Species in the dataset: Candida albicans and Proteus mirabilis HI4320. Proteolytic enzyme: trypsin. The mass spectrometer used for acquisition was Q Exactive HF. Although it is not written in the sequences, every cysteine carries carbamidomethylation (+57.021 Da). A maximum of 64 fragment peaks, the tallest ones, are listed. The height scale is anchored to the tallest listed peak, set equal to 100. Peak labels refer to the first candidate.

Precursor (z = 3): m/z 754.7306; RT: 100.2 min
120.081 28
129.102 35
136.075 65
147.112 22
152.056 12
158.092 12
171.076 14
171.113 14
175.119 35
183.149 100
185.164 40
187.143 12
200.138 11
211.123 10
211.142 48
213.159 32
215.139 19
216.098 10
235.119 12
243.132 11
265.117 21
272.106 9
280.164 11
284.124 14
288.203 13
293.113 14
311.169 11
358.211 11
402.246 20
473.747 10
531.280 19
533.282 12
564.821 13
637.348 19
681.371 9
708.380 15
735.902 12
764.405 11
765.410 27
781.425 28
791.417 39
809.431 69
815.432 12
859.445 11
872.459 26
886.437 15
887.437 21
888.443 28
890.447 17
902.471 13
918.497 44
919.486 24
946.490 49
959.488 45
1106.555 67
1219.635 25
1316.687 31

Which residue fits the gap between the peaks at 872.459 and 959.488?
The spacing comes out at 87.029. That corresponds to serine (S), residue mass 87.032.

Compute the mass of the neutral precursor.
With 1.00728 as the proton mass, (m/z − 1.00728) × 3 = 2261.170 Da.

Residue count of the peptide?
20 residues in total.

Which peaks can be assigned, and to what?
183.15: internal PI-28 | 809.43: b7 | 1106.56: y10 | 136.08: Imm-Y | 946.49: b8 | 211.14: internal PI | 959.49: y9 | 918.50: a8 | 791.42: b7-18 | 175.12: y1 | 1316.69: y12 | 120.08: b2-17^2+ | 872.46: y8 | 1219.64: y11 | 402.25: y3 | 637.35: b5 | 531.28: y4 | 708.38: b6 | 886.44: y16-17^2+ | 171.11: internal AV | 288.20: y2 | 158.09: y1-17 | 235.12: internal HP | 815.43: y7 | 358.21: internal PIF | 473.75: b8^2+

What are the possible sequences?
RVFAYATHPIFSGNAVENIR, 99%

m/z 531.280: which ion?
m/z: 531.280 | Ion: y4 | Description: the last 4 residues (ENIR), charge 1+

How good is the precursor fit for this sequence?
Taking 754.7308 as the calculated m/z, the error equals -0.2 ppm.

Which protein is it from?
Ribose-phosphate pyrophosphokinase (prsA, B4EVR3, Proteus mirabilis), residues 243 to 262.

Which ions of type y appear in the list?
y1, y2, y3, y4, y7, y8, y9, y10, y11 and y12.